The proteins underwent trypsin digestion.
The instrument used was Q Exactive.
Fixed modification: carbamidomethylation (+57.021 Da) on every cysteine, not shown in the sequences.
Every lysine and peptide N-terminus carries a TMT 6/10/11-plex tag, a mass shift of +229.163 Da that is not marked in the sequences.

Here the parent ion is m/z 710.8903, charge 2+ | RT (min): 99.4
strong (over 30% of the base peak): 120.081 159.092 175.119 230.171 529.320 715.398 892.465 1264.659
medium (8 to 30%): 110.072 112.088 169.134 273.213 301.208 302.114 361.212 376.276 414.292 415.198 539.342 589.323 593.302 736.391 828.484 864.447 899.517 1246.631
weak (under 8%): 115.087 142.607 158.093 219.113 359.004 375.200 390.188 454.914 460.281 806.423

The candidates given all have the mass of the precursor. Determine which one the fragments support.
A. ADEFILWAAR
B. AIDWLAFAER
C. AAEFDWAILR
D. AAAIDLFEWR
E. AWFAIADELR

B, which is AIDWLAFAER. b and y ions matched in the spectrum: 2 for A, 10 for B, 2 for C, 2 for D and 2 for E.

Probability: 0.99
Fragment ions: imm(R-NH3) at 112.088 | imm(F) at 120.081 | y1-NH3 at 158.093 | imm(W) at 159.092 | y1 at 175.119 | internal AF at 219.113 | whole tag at 230.171 | a1 at 273.213 | b1 at 301.208 | internal DW at 302.114 | y3 at 375.200 | b2 at 414.292 | internal IDW at 415.198 | b3 at 529.320 | y5 at 593.302 | b4 at 715.398 | b5 at 828.484 | y7 at 892.465 | b6 at 899.517